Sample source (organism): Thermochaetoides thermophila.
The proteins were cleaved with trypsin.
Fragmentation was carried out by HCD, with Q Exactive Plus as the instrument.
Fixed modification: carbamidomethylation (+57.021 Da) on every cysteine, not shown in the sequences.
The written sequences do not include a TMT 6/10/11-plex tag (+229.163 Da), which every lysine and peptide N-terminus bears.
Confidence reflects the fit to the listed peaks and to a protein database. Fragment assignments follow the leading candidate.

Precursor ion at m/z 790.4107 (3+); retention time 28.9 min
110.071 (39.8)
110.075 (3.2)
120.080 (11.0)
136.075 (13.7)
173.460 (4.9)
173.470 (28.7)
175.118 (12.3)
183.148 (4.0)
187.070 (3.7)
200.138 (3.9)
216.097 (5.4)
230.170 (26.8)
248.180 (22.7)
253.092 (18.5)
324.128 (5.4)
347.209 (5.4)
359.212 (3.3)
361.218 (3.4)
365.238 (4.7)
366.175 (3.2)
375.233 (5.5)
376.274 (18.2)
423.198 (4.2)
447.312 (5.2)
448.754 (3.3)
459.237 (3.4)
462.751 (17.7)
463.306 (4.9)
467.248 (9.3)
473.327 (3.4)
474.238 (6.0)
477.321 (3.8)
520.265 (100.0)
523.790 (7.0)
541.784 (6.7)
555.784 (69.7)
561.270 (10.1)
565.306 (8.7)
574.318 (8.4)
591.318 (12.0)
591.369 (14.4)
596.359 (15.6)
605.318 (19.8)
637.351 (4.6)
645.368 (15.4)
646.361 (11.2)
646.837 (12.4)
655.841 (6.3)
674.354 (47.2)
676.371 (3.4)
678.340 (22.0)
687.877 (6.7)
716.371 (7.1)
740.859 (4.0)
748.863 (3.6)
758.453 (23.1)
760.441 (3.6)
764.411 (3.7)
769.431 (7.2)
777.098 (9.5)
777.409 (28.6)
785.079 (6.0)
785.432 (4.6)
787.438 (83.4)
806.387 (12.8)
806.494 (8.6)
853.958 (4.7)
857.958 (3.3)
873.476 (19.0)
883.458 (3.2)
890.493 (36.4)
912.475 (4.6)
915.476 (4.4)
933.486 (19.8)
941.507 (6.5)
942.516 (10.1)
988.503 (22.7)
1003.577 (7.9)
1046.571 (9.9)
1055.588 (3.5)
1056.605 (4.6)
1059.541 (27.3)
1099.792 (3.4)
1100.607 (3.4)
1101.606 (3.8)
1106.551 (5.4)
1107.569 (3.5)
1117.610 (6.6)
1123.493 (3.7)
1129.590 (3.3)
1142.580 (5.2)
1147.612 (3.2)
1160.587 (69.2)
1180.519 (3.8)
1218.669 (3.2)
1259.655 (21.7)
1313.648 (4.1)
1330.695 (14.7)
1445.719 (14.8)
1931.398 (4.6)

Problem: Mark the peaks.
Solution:
  175.118 y1+
  361.218 y3+
  645.368 y6+
  758.453 y7+
  873.476 y8+
  988.503 y9+
  1059.541 y10+
  1160.587 y11+
  1259.655 y12+
  1330.695 y13+
  1445.719 y14+
  359.212 b1+
  474.238 b2+
  561.270 b3+
  674.354 b4+
  787.438 b5+
  462.751 b6++
  520.265 b7++
  555.784 b8++
  605.318 b9++
  655.841 b10++
  806.387 b13++
  1142.580 y11-H2O+
  769.431 b5-H2O+
  646.837 b10-H2O++
  646.361 a4+
  187.070 int DA
  253.092 int HD
  324.128 int HDA
  366.175 int IHD
  423.198 int HDAV
  110.071 imm. H
  230.170 intact tag

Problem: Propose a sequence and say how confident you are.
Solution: EDSLIHDAVTADDIANVVSR - 99%

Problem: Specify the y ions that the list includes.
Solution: y1, y3, y6, y7, y8, y9, y10, y11, y12, y13 and y14.